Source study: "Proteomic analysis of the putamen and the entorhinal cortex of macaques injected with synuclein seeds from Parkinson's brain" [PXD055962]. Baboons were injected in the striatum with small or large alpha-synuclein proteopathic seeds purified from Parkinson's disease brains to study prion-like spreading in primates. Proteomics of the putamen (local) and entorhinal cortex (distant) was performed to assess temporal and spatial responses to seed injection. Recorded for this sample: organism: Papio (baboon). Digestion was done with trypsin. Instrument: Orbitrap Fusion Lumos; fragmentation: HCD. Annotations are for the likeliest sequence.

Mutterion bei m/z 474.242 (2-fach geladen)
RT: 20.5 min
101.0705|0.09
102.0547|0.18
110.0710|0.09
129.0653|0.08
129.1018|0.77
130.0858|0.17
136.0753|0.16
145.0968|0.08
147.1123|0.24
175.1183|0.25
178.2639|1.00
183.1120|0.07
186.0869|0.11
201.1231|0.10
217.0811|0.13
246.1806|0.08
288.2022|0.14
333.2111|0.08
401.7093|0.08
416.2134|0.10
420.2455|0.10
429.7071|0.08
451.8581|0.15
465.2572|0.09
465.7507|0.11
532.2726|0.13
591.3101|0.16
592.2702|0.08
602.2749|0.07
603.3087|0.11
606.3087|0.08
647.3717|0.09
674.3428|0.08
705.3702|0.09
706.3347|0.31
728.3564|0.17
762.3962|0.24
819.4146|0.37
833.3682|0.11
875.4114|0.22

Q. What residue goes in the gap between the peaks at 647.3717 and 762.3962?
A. Gap: 115.0245 | Match: aspartate (D) | Residue mass: 115.0269

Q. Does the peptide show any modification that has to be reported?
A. No.

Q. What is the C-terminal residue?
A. K = lysine.

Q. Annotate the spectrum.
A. imm. Q 101.0705, y1-H2O 129.1018, y1-NH3 130.0858, y1 147.1123, b2 186.0869, y2 246.1806, y3 333.2111, y4 420.2455, y6 647.3717, y7 762.3962

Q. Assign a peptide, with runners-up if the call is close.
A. GQDNLSSVK (prob. 0.99)

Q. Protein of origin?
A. Endoplasmic reticulum resident protein 29 (ERP29, A0A096NE61, Papio anubis), residues 184 to 192.

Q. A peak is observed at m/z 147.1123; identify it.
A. Peak m/z 147.1123 -> y1: the last residue (K), charge 1+.

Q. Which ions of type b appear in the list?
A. b2.